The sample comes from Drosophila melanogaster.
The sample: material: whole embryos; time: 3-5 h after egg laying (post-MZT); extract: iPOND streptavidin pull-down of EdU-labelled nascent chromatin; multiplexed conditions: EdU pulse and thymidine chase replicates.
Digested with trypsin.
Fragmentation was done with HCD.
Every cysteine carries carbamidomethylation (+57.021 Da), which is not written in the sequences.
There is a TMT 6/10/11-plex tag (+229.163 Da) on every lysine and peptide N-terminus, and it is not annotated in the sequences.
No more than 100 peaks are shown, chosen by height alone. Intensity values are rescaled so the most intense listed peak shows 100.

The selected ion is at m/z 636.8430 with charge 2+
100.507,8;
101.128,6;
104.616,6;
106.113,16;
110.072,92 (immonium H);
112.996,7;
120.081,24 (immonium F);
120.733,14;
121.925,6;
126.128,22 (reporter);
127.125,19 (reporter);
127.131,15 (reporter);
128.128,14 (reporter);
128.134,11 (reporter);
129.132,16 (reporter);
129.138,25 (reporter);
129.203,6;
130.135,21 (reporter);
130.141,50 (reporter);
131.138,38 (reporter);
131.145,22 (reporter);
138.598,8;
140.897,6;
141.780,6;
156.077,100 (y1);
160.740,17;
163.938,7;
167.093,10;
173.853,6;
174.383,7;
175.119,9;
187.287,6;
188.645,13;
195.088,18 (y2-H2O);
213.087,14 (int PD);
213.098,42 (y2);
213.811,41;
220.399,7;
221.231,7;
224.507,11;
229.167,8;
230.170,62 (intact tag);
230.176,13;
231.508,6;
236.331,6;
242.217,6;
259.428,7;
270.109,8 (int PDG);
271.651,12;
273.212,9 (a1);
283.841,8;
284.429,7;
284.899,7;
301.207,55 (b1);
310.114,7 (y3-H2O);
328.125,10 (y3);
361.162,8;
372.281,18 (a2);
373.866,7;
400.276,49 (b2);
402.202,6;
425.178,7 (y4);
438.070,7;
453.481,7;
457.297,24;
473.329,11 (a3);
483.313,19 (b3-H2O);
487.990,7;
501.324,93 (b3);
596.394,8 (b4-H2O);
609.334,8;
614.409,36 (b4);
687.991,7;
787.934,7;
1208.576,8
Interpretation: AVTIFSPDGH
Estimated confidence: confident, 99%
Modifications: only the fixed ones; Formula: C55[13C]4H90N13[15N]O17; Theoretical neutral mass: 1271.6713 Da; Bond coverage: 8 of 9; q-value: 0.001; From protein: Proteasome subunit alpha type-7-1 (Prosalpha4, P22769); Position in protein: 8-17; Protein's organism: Drosophila melanogaster